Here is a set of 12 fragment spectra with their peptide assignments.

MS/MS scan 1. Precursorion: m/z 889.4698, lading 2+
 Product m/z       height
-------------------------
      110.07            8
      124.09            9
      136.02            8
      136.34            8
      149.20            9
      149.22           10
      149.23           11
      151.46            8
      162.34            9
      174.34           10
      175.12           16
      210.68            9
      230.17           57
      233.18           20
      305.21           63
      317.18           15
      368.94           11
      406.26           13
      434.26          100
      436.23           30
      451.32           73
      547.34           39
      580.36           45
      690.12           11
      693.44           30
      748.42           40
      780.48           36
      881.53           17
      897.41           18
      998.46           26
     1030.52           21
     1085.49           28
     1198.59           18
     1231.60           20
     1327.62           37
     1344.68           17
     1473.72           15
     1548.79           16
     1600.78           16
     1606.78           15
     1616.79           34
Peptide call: [+304.2071]-ELSNC[+45.9877]TSLEK[+304.2071]
Chance of being right: 0.90
Protein: Leucine-rich repeat-containing protein 39 (Lrrc39, Q8BGI7)
Species: Mus musculus
Identified fragments:
| m/z | ion |
|---|---|
| 451.32 | y1 |
| 580.36 | y2 |
| 693.44 | y3 |
| 780.48 | y4 |
| 881.53 | y5 |
| 1030.52 | y6 |
| 1231.60 | y8 |
| 1344.68 | y9 |
| 434.26 | b1 |
| 547.34 | b2 |
| 748.42 | b4 |
| 897.41 | b5 |
| 998.46 | b6 |
| 1085.49 | b7 |
| 1327.62 | b9 |
| 406.26 | a1 |
| 305.21 | tag ion |

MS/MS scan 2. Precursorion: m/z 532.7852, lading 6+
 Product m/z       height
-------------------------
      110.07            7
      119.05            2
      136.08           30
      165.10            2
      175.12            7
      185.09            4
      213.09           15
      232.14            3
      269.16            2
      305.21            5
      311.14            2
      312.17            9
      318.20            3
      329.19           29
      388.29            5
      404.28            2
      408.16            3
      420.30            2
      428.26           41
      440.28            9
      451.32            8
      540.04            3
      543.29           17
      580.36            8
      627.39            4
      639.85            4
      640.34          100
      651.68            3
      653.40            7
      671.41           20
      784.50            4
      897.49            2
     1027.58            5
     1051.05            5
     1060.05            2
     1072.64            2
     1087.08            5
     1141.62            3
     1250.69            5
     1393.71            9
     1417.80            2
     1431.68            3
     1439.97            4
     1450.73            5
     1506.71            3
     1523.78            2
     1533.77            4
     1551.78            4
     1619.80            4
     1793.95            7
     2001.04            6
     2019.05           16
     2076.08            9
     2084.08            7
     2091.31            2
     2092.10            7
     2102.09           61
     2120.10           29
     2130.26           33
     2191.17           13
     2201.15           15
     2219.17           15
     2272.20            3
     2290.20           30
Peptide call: [+304.2071]-K[+304.2071]THIQDNHDGTYTVAYVPDVPGR
Chance of being right: 0.90
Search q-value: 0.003
Protein: Filamin-A (Flna, Q8BTM8)
Species: Mus musculus
Identified fragments:
| m/z | ion |
|---|---|
| 175.12 | y1 |
| 232.14 | y2 |
| 329.19 | y3 |
| 165.10 | y3²⁺ |
| 428.26 | y4 |
| 543.29 | y5 |
| 640.34 | y6 |
| 2019.05 | b12 |
| 2120.10 | b13 |
| 2219.17 | b14 |
| 2290.20 | b15 |
| 312.17 | y3-NH3 |
| 2001.04 | b12-H2O |
| 2102.09 | b13-H2O |
| 2201.15 | b14-H2O |
| 2272.20 | b15-H2O |
| 2092.10 | a13 |
| 2191.17 | a14 |
| 185.09 | internal PD-CO |
| 213.09 | internal PD |
| 110.07 | imm. H |
| 136.08 | imm. Y |
| 305.21 | tag ion |

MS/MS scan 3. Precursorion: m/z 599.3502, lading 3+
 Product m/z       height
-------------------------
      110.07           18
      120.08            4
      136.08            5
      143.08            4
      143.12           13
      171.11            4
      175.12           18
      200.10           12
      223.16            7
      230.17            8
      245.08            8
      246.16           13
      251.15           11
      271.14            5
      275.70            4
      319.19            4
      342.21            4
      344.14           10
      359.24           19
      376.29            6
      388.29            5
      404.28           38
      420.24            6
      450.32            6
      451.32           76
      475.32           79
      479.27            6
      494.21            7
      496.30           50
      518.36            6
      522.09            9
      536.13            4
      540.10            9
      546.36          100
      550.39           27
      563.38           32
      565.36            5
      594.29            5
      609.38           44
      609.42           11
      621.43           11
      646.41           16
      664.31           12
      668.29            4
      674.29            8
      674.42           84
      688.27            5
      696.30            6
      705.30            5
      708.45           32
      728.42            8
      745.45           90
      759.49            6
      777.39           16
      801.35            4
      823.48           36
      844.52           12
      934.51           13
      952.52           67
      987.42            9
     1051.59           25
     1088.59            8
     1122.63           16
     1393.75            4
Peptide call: [+304.2071]-VAAQAVEDVLHIAR
Chance of being right: 0.99
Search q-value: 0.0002
Protein: NAD kinase 2, mitochondrial (Nadk2, Q8C5H8)
Species: Mus musculus
Identified fragments:
| m/z | ion |
|---|---|
| 175.12 | y1 |
| 246.16 | y2 |
| 359.24 | y3 |
| 496.30 | y4 |
| 609.38 | y5 |
| 708.45 | y6 |
| 823.48 | y7 |
| 952.52 | y8 |
| 1051.59 | y9 |
| 1122.63 | y10 |
| 404.28 | b1 |
| 475.32 | b2 |
| 546.36 | b3 |
| 674.42 | b4 |
| 745.45 | b5 |
| 844.52 | b6 |
| 1088.59 | b8 |
| 342.21 | y3-NH3 |
| 479.27 | y4-NH3 |
| 934.51 | y8-H2O |
| 728.42 | b5-NH3 |
| 376.29 | a1 |
| 518.36 | a3 |
| 143.08 | internal AA |
| 143.12 | internal AV-CO |
| 171.11 | internal AV |
| 200.10 | internal AQ |
| 223.16 | internal LH-CO |
| 245.08 | internal ED |
| 251.15 | internal LH |
| 271.14 | internal AAQ |
| 344.14 | internal VED |
| 110.07 | imm. H |

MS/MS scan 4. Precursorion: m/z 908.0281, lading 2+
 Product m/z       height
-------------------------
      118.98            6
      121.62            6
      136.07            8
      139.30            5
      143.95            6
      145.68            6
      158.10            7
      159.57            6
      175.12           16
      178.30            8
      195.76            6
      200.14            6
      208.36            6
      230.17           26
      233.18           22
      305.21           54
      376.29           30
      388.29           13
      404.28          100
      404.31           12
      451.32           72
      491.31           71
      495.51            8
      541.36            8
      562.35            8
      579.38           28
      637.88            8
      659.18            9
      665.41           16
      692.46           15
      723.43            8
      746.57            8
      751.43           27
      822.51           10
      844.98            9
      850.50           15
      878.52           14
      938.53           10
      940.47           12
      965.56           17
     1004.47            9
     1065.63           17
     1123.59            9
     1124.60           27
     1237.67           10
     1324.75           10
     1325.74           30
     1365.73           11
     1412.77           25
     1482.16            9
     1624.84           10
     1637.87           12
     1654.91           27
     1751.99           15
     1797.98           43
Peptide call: [+304.2071]-VSPYVSGEIQK[+304.2071]
Chance of being right: 0.99
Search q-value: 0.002
Protein: Interferon-induced 35 kDa protein homolog (Ifi35, Q9D8C4)
Species: Mus musculus
Identified fragments:
| m/z | ion |
|---|---|
| 451.32 | y1 |
| 579.38 | y2 |
| 692.46 | y3 |
| 878.52 | y5 |
| 965.56 | y6 |
| 1324.75 | y9 |
| 404.28 | b1 |
| 491.31 | b2 |
| 751.43 | b4 |
| 850.50 | b5 |
| 1123.59 | b8 |
| 562.35 | y2-NH3 |
| 376.29 | a1 |
| 723.43 | a4 |
| 822.51 | a5 |
| 136.07 | imm. Y |
| 305.21 | tag ion |

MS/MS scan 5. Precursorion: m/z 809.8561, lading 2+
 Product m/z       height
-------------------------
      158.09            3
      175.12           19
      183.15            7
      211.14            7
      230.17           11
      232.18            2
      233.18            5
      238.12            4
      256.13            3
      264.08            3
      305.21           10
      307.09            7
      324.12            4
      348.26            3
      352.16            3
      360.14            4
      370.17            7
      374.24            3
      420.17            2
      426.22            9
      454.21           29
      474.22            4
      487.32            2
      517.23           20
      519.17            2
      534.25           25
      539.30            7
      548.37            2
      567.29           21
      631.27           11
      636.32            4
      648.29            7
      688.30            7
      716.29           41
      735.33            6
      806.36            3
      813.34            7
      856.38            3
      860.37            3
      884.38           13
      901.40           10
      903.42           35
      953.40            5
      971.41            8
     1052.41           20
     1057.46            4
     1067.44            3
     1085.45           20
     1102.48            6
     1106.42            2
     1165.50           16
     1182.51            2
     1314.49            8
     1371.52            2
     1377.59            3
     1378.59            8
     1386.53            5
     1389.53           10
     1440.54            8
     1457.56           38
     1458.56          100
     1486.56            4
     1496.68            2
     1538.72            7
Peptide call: [+304.2071]-C[+45.9877]LC[+45.9877]PASNPLC[+45.9877]R
Chance of being right: 0.90
Protein: EGF-containing fibulin-like extracellular matrix protein 2 (Efemp2, Q9WVJ9)
Species: Mus musculus
Identified fragments:
| m/z | ion |
|---|---|
| 175.12 | y1 |
| 324.12 | y2 |
| 534.25 | y4 |
| 648.29 | y5 |
| 735.33 | y6 |
| 806.36 | y7 |
| 903.42 | y8 |
| 1052.41 | y9 |
| 1165.50 | y10 |
| 454.21 | b1 |
| 567.29 | b2 |
| 716.29 | b3 |
| 813.34 | b4 |
| 884.38 | b5 |
| 971.41 | b6 |
| 1085.45 | b7 |
| 1182.51 | b8 |
| 158.09 | y1-NH3 |
| 307.09 | y2-NH3 |
| 420.17 | y3-NH3 |
| 517.23 | y4-NH3 |
| 631.27 | y5-NH3 |
| 953.40 | b6-H2O |
| 1067.44 | b7-H2O |
| 426.22 | a1 |
| 539.30 | a2 |
| 688.30 | a3 |
| 856.38 | a5 |
| 1057.46 | a7 |
| 183.15 | internal PL-CO |
| 211.14 | internal PL |
| 238.12 | internal PAS-H2O |
| 256.13 | internal PAS |
| 360.14 | internal LC[+45.9877]P |
| 370.17 | internal PASN |
| 305.21 | tag ion |

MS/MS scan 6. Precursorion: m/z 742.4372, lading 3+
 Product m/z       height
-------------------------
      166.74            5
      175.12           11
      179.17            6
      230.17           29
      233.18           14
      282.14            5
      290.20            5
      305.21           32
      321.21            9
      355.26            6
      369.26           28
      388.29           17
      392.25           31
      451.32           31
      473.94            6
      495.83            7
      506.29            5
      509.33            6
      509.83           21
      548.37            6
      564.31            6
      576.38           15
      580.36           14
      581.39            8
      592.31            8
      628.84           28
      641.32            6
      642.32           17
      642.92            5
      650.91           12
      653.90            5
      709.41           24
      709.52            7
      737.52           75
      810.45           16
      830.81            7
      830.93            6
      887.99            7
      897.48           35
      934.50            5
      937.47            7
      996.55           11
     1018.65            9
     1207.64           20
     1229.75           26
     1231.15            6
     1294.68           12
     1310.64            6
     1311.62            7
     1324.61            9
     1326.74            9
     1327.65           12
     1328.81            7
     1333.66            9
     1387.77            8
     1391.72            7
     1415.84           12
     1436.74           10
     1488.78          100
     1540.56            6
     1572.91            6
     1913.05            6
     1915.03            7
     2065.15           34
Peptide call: [+304.2071]-K[+304.2071]PPSPNVSTEEK[+304.2071]
Chance of being right: 0.99
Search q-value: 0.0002
Protein: Type II inositol 3,4-bisphosphate 4-phosphatase (Inpp4b, Q6P1Y8)
Species: Mus musculus
Identified fragments:
| m/z | ion |
|---|---|
| 451.32 | y1 |
| 580.36 | y2 |
| 709.41 | y3 |
| 810.45 | y4 |
| 897.48 | y5 |
| 996.55 | y6 |
| 1207.64 | y8 |
| 1294.68 | y9 |
| 1391.72 | y10 |
| 1488.78 | y11 |
| 737.52 | b1 |
| 369.26 | b1²⁺ |
| 1018.65 | b4 |
| 509.83 | b4²⁺ |
| 1229.75 | b6 |
| 1328.81 | b7 |
| 1415.84 | b8 |
| 887.99 | b11²⁺ |
| 709.52 | a1 |
| 282.14 | internal PPS |
| 592.31 | internal PPSPNV |
| 305.21 | tag ion |

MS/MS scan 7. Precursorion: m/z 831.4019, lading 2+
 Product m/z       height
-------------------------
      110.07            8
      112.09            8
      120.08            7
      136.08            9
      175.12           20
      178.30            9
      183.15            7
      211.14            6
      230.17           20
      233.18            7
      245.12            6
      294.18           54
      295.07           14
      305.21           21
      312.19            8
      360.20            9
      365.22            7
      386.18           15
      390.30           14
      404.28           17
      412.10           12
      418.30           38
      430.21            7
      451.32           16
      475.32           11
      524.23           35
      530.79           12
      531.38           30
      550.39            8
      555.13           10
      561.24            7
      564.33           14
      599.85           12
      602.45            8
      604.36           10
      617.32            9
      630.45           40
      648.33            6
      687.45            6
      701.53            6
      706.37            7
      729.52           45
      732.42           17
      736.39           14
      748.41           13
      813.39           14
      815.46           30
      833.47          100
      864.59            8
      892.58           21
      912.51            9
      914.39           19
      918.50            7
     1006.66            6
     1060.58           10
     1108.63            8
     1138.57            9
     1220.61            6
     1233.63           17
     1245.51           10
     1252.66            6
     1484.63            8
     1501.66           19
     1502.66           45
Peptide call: [+304.2071]-LQSDFQDLC[+45.9877]SR
Chance of being right: 0.90
Protein: Nesprin-1 (Syne1, Q6ZWR6)
Species: Mus musculus
Identified fragments:
| m/z | ion |
|---|---|
| 175.12 | y1 |
| 524.23 | y4 |
| 914.39 | y7 |
| 418.30 | b1 |
| 748.41 | b4 |
| 1138.57 | b7 |
| 245.12 | y2-NH3 |
| 1233.63 | b8-H2O |
| 390.30 | a1 |
| 112.09 | imm. R-NH3 |
| 120.08 | imm. F |
| 305.21 | tag ion |

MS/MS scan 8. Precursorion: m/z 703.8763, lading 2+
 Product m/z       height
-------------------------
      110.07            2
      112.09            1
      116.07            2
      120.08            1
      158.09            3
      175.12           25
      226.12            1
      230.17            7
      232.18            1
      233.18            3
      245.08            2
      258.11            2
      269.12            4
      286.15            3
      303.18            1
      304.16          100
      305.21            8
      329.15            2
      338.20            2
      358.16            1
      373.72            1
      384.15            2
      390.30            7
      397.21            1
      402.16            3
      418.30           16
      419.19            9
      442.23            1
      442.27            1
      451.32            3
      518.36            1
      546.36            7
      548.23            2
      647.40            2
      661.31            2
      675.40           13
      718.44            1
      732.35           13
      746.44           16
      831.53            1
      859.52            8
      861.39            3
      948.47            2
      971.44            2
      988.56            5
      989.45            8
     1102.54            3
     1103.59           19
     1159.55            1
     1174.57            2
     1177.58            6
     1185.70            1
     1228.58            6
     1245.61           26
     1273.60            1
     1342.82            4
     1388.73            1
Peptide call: [+304.2071]-LQEALEDER
Chance of being right: 0.99
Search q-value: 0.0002
Protein: Switch-associated protein 70 (Swap70, Q6A028)
Species: Mus musculus
Identified fragments:
| m/z | ion |
|---|---|
| 175.12 | y1 |
| 304.16 | y2 |
| 419.19 | y3 |
| 548.23 | y4 |
| 661.31 | y5 |
| 732.35 | y6 |
| 861.39 | y7 |
| 989.45 | y8 |
| 418.30 | b1 |
| 546.36 | b2 |
| 675.40 | b3 |
| 746.44 | b4 |
| 859.52 | b5 |
| 988.56 | b6 |
| 1103.59 | b7 |
| 158.09 | y1-NH3 |
| 286.15 | y2-H2O |
| 402.16 | y3-NH3 |
| 971.44 | y8-H2O |
| 390.30 | a1 |
| 518.36 | a2 |
| 647.40 | a3 |
| 718.44 | a4 |
| 831.53 | a5 |
| 245.08 | internal ED |
| 258.11 | internal QE |
| 329.15 | internal QEA |
| 358.16 | internal LED |
| 442.23 | internal QEAL |
| 112.09 | imm. R-NH3 |
| 305.21 | tag ion |

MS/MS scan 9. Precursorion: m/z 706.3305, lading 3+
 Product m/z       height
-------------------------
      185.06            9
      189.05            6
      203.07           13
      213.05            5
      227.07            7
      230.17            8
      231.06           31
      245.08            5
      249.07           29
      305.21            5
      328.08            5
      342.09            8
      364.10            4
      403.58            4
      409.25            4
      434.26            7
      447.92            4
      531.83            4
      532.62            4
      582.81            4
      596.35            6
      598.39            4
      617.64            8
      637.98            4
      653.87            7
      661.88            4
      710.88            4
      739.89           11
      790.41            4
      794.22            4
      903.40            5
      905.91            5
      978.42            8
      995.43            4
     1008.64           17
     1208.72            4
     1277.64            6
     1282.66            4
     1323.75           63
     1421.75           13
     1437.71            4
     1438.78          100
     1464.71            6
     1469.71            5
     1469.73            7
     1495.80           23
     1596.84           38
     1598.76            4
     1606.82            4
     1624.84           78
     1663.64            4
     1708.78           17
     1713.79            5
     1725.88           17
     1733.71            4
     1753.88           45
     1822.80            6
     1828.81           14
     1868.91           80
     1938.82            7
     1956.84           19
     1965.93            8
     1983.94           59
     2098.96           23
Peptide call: [+304.2071]-K[+304.2071]RDAEDDGEEDDD
Chance of being right: 0.99
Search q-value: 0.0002
Protein: Acidic leucine-rich nuclear phosphoprotein 32 family member E (Anp32e, P97822)
Species: Mus musculus
Identified fragments:
| m/z | ion |
|---|---|
| 249.07 | y2 |
| 364.10 | y3 |
| 1008.64 | b3 |
| 1208.72 | b5 |
| 1323.75 | b6 |
| 1438.78 | b7 |
| 1495.80 | b8 |
| 1624.84 | b9 |
| 1753.88 | b10 |
| 1868.91 | b11 |
| 1983.94 | b12 |
| 231.06 | y2-H2O |
| 531.83 | b4-NH3²⁺ |
| 596.35 | b5-NH3²⁺ |
| 653.87 | b6-NH3²⁺ |
| 1421.75 | b7-NH3 |
| 710.88 | b7-H2O²⁺ |
| 739.89 | b8-NH3²⁺ |
| 1606.82 | b9-H2O |
| 1965.93 | b12-H2O |
| 1596.84 | a9 |
| 1725.88 | a10 |
| 227.07 | internal ED-H2O |
| 245.08 | internal ED |
| 305.21 | tag ion |

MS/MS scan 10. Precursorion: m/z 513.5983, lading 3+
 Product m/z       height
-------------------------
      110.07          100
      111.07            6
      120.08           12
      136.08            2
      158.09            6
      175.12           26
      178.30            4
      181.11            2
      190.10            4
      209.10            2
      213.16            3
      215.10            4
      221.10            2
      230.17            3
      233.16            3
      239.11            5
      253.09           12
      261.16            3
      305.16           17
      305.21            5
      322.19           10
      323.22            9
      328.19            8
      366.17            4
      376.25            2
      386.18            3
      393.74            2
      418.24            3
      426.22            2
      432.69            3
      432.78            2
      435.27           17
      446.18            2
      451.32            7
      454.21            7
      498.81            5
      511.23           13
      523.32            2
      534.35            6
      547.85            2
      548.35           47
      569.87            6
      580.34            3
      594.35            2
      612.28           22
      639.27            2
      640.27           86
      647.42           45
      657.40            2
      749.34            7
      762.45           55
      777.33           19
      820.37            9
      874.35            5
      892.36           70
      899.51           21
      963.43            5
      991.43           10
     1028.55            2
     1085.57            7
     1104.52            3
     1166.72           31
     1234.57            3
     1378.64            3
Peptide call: [+304.2071]-C[+45.9877]GEHDVLIFR
Chance of being right: 0.90
Protein: RAS protein activator like 2 (Rasal2, E9PW37)
Species: Mus musculus
Identified fragments:
| m/z | ion |
|---|---|
| 175.12 | y1 |
| 322.19 | y2 |
| 435.27 | y3 |
| 548.35 | y4 |
| 647.42 | y5 |
| 762.45 | y6 |
| 899.51 | y7 |
| 1028.55 | y8 |
| 1085.57 | y9 |
| 454.21 | b1 |
| 511.23 | b2 |
| 640.27 | b3 |
| 777.33 | b4 |
| 892.36 | b5 |
| 991.43 | b6 |
| 1104.52 | b7 |
| 158.09 | y1-NH3 |
| 305.16 | y2-NH3 |
| 418.24 | y3-NH3 |
| 874.35 | b5-H2O |
| 426.22 | a1 |
| 612.28 | a3 |
| 749.34 | a4 |
| 963.43 | a6 |
| 213.16 | internal VL |
| 215.10 | internal DV |
| 233.16 | internal IF-CO |
| 253.09 | internal HD |
| 261.16 | internal IF |
| 328.19 | internal DVL |
| 110.07 | imm. H |
| 120.08 | imm. F |
| 305.21 | tag ion |
| 111.07 | imm. H isotope |

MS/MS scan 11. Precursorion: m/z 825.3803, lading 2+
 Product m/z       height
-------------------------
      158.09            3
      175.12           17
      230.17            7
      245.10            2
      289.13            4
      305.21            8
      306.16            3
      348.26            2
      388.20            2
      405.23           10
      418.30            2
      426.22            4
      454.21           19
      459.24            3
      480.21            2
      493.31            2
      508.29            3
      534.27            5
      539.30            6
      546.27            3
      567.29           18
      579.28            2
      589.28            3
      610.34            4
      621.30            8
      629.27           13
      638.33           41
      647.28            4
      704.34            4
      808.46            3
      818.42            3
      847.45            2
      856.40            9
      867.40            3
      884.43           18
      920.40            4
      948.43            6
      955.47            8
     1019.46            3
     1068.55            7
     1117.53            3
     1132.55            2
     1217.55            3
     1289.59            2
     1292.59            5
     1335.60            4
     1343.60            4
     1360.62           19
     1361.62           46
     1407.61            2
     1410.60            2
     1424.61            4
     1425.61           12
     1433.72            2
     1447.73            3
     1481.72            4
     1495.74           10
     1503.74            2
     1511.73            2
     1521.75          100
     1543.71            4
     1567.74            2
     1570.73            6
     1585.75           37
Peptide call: [+304.2071]-C[+45.9877]LAPM[+15.9949]M[+15.9949]SEVMR
Chance of being right: 0.90
Protein: Trifunctional enzyme subunit alpha, mitochondrial (Hadha, Q8BMS1)
Species: Mus musculus
Identified fragments:
| m/z | ion |
|---|---|
| 175.12 | y1 |
| 306.16 | y2 |
| 405.23 | y3 |
| 534.27 | y4 |
| 621.30 | y5 |
| 454.21 | b1 |
| 567.29 | b2 |
| 638.33 | b3 |
| 158.09 | y1-NH3 |
| 289.13 | y2-NH3 |
| 388.20 | y3-NH3 |
| 704.34 | y6-CH4SO |
| 948.43 | y8-CH4SO |
| 1019.46 | y9-CH4SO |
| 1132.55 | y10-CH4SO |
| 818.42 | b5-CH4SO |
| 426.22 | a1 |
| 539.30 | a2 |
| 610.34 | a3 |
| 305.21 | tag ion |

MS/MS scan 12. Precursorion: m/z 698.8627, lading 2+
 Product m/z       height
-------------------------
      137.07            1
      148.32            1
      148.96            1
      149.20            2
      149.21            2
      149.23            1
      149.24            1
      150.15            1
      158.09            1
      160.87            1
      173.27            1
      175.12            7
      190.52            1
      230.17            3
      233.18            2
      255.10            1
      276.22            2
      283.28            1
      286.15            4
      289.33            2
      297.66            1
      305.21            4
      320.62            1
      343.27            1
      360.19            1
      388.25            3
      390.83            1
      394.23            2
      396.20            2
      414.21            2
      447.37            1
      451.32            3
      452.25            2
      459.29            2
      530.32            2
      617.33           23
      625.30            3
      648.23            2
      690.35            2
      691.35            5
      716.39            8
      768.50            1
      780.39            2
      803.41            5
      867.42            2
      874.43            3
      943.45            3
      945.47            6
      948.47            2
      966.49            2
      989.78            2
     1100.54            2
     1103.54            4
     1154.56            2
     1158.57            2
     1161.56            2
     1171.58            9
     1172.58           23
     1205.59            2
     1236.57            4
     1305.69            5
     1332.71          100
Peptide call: [+304.2071]-M[+15.9949]AAADSVQQR
Chance of being right: 0.99
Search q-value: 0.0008
Protein: Serine/arginine repetitive matrix protein 1 (Srrm1, Q52KI8)
Species: Mus musculus
Identified fragments:
| m/z | ion |
|---|---|
| 175.12 | y1 |
| 617.33 | y5 |
| 874.43 | y8 |
| 945.47 | y9 |
| 452.25 | b1 |
| 780.39 | b5 |
| 867.42 | b6 |
| 966.49 | b7 |
| 158.09 | y1-NH3 |
| 286.15 | y2-NH3 |
| 414.21 | y3-NH3 |
| 459.29 | b2-CH4SO |
| 530.32 | b3-CH4SO |
| 716.39 | b5-CH4SO |
| 948.47 | b7-H2O |
| 690.35 | precursor-NH3²⁺ |
| 305.21 | tag ion |

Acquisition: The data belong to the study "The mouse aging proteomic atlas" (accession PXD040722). Biological source: Mus musculus. The peptides come from proteins digested with trypsin. The mass spectrometer was Orbitrap Fusion Lumos.